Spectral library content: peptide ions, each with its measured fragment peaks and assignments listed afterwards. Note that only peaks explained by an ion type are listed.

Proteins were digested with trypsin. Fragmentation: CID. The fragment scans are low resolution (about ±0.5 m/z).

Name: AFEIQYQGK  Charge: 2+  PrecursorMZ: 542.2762
191.2 : 19 "a2+"
219.1 : 21 "b2+"
348.2 : 16 "b3+"
433.4 : 29 "y7++"
495.4 : 56 "y4+"
496.3 : 11 "y4+ 13C"
533.2 : 100 "parent-H2O++"
589.3 : 25 "b5+"
623.4 : 45 "y5+"
624.5 : 16 "y5+ 13C"
736.4 : 49 "y6+"
865.5 : 89 "y7+"
866.6 : 18 "y7+ 13C"
880.4 : 40 "b7+"
881.4 : 13 "b7+ 13C"
Match probability: 99%

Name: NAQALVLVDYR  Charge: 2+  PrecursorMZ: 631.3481
314.2 : 10 "b3+"
338.2 : 31 "y2+"
385.2 : 15 "b4+"
453.3 : 64 "y3+"
552.4 : 70 "y4+"
579.5 : 12 "b6-H2O+"
580.5 : 22 "b6-NH3+"
597.5 : 37 "b6+"
598.7 : 13 "b6+ 13C"
622.6 : 36 "parent-H2O++"
665.5 : 100 "y5+"
666.4 : 13 "y5+ 13C"
693.5 : 25 "b7-NH3+"
710.6 : 25 "b7+"
764.5 : 68 "y6+"
765.5 : 19 "y6+ 13C"
792.6 : 14 "b8-NH3+"
809.6 : 41 "b8+"
877.6 : 34 "y7+"
878.7 : 12 "y7+ 13C"
924.6 : 11 "b9+"
948.8 : 41 "y8+"
949.7 : 13 "y8+ 13C"
1076.8 : 10 "y9+"
Match probability: 99%